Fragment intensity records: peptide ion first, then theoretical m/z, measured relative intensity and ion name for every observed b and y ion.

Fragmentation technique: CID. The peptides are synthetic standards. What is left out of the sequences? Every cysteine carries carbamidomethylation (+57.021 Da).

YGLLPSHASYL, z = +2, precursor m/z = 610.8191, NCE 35
221.092 / 61 b2
295.165 / 68 y2
334.176 / 309 b3
339.166 / 1 y6++
382.197 / 6 y3
387.693 / 9 y7++
420.224 / 35 b8++
444.235 / 7 y8++
447.260 / 210 b4
453.234 / 11 y4
463.740 / 14 b9++
500.777 / 33 y9++
529.287 / 4 y10++
544.313 / 16 b5
545.272 / 228 b10++
590.293 / 12 y5
631.345 / 6 b6
677.325 / 19 y6
768.404 / 20 b7
774.378 / 999 y7
839.441 / 36 b8
887.462 / 192 y8
926.473 / 177 b9
1000.546 / 26 y9
1057.568 / 19 y10
1089.536 / 95 b10

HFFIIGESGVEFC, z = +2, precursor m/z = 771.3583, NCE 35
285.135 / 68 b2
326.117 / 412 y2
358.200 / 137 b6++
432.203 / 69 b3
455.159 / 168 y3
466.237 / 25 b8++
544.282 / 56 b10++
545.287 / 414 b4
554.228 / 122 y4
608.803 / 183 b11++
611.249 / 266 y5
658.371 / 999 b5
682.338 / 398 b12++
698.281 / 644 y6
715.393 / 95 b6
827.324 / 95 y7
844.435 / 549 b7
884.345 / 644 y8
931.467 / 244 b8
988.489 / 63 b9
997.430 / 375 y9
1087.557 / 867 b10
1110.514 / 145 y10
1216.600 / 883 b11
1257.582 / 16 y11
1363.668 / 346 b12

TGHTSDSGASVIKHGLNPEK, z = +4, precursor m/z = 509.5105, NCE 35
147.113 / 8 y1
159.076 / 19 b2
187.108 / 16 y3++
199.095 / 15 b4++
244.129 / 10 y4++
265.477 / 1 y7+++
276.155 / 7 y2
296.135 / 60 b3
300.125 / 29 b6++
329.182 / 20 y6++
343.641 / 32 b7++
372.151 / 62 b8++
373.208 / 76 y3
378.893 / 73 y10+++
397.183 / 11 b4
397.711 / 98 y7++
407.670 / 424 b9++
407.903 / 424 y11+++
414.542 / 8 b13+++
431.582 / 127 y12+++
450.589 / 197 y13+++
451.186 / 94 b10++
460.229 / 39 b14+++
461.759 / 100 y8++
479.236 / 19 b15+++
487.251 / 108 y4
500.720 / 999 b11++
518.301 / 257 y9++
546.953 / 19 y16+++
554.945 / 25 b17+++
567.835 / 313 y10++
587.296 / 23 b18+++
599.242 / 131 b6
600.335 / 54 y5
611.351 / 947 y11++
626.322 / 42 y18+++
645.329 / 31 y19+++
646.870 / 185 y12++
657.357 / 68 y6
675.380 / 225 y13++
686.274 / 68 b7
689.839 / 17 b14++
718.350 / 9 b15++
718.896 / 65 y14++
743.295 / 121 b8
774.892 / 13 b16++
776.410 / 93 y15++
794.416 / 80 y7
814.333 / 112 b9
819.926 / 5 y16++
870.450 / 2 y17++
880.440 / 6 b18++
901.365 / 33 b10
922.510 / 9 y8
1000.433 / 5 b11
1113.517 / 4 b12

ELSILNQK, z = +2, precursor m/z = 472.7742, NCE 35
147.113 / 8 y1
243.134 / 65 b2
251.653 / 1 y4++
275.171 / 65 y2
308.195 / 12 y5++
330.166 / 14 b3
351.711 / 176 y6++
389.214 / 547 y3
408.253 / 47 y7++
443.250 / 23 b4
502.298 / 999 y4
556.334 / 35 b5
615.382 / 97 y5
670.377 / 5 b6
702.414 / 245 y6
798.436 / 5 b7
815.499 / 1 y7

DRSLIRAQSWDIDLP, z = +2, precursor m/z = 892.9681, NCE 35
272.135 / 4 b2
344.182 / 6 y3
359.167 / 2 b3
457.266 / 1 y4
472.251 / 9 b4
514.286 / 10 b9++
572.293 / 4 y5
585.336 / 16 b5
607.325 / 85 b10++
657.346 / 23 y11++
664.839 / 408 b11++
713.888 / 10 y12++
721.381 / 122 b12++
741.437 / 33 b6
757.404 / 14 y13++
758.372 / 30 y6
778.894 / 999 b13++
812.474 / 29 b7
835.436 / 505 b14++
835.455 / 505 y14++
845.404 / 46 y7
940.532 / 3 b8
973.463 / 13 y8
1027.564 / 7 b9
1044.500 / 6 y9
1200.601 / 5 y10
1213.644 / 2 b10
1313.685 / 13 y11
1328.671 / 1 b11
1426.769 / 2 y12
1441.755 / 3 b12
1513.801 / 10 y13
1556.782 / 1 b13
1669.866 / 2 b14
1669.902 / 2 y14

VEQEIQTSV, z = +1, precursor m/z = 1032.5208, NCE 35
306.166 / 3 y3
357.177 / 52 b3
434.225 / 120 y4
486.219 / 160 b4
547.309 / 83 y5
599.304 / 673 b5
676.351 / 37 y6
727.362 / 597 b6
804.410 / 157 y7
828.410 / 900 b7
915.442 / 999 b8
933.452 / 16 y8

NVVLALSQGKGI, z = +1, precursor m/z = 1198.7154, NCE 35
374.240 / 27 y4
426.271 / 107 b4
497.308 / 460 b5
502.298 / 68 y5
589.330 / 587 y6
610.392 / 558 b6
697.424 / 340 b7
702.414 / 277 y7
773.452 / 373 y8
825.483 / 223 b8
882.504 / 758 b9
886.536 / 424 y9
985.604 / 312 y10
1010.599 / 332 b10
1067.621 / 999 b11
1084.672 / 57 y11

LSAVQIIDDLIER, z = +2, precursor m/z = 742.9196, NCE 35
272.160 / 21 b3
304.162 / 59 y2
371.229 / 47 b4
417.246 / 37 y3
437.237 / 44 y7++
493.779 / 19 y8++
499.287 / 107 b5
530.330 / 110 y4
557.809 / 42 y9++
607.343 / 999 y10++
612.372 / 118 b6
645.357 / 93 y5
686.378 / 168 y12++
725.456 / 272 b7
760.384 / 271 y6
840.483 / 57 b8
873.468 / 392 y7
955.509 / 49 b9
986.552 / 323 y8
1068.594 / 29 b10
1114.610 / 354 y9
1181.678 / 30 b11
1213.679 / 63 y10
1284.716 / 22 y11
1310.720 / 28 b12

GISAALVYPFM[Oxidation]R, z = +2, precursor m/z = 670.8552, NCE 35
258.145 / 4 b3
322.154 / 4 y2
329.182 / 7 b4
400.219 / 70 b5
414.707 / 4 y6++
469.223 / 16 y3
506.768 / 2 y8++
513.303 / 176 b6
542.286 / 5 y9++
566.276 / 718 y4
585.802 / 38 y10++
612.372 / 529 b7
642.344 / 4 y11++
729.339 / 999 y5
775.435 / 401 b8
828.407 / 422 y6
872.488 / 11 b9
941.491 / 190 y7
1012.528 / 54 y8
1019.556 / 5 b10
1083.566 / 9 y9
1166.591 / 15 b11
1170.598 / 6 y10